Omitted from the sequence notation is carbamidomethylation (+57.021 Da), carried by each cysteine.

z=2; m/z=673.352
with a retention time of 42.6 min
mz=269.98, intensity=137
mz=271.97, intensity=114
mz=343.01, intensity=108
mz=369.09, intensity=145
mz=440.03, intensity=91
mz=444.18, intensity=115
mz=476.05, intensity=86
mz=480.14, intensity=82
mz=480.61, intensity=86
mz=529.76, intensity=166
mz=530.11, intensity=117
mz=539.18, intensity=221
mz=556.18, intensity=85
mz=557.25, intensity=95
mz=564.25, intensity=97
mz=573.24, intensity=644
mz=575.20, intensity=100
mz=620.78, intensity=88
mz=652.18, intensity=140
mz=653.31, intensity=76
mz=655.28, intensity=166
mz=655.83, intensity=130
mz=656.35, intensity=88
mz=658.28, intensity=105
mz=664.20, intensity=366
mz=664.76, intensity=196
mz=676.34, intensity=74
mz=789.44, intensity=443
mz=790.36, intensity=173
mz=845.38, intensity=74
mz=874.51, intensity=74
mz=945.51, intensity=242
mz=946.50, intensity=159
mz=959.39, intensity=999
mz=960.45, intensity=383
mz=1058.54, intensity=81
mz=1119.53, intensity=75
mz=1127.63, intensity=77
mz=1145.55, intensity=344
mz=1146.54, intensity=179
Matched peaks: 271.97 (y2) | 343.01 (y3) | 444.18 (y4) | 557.25 (y5) | 658.28 (y6) | 959.39 (y9) | 480.14 (y9^2) | 1058.54 (y10) | 529.76 (y10^2) | 1145.55 (y11) | 573.24 (y11^2) | 789.44 (b8) | 539.18 (y5-H2O) | 1127.63 (y11-H2O) | 269.98 (b3-H2O) | 369.09 (b4-H2O) | 874.51 (a9) | 664.20 (precursor-H2O^2) | 790.36 (b8 isotope) | 960.45 (y9 isotope) | 1146.54 (y11 isotope)
Likeliest peptide: TVSVN[+0.9840]GETLTAPR
P(correct): 75%
Other possibilities: none close

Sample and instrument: Sample source (organism): Rhizobium cf. leguminosarum. Experimental condition: material: whole cell lysate; treatment: sulfoquinovose. Peptides were generated by digestion with trypsin. Instrument used: LTQ Orbitrap Elite. Fragmentation used: CID. The fragment scans are low resolution (about ±0.5 m/z).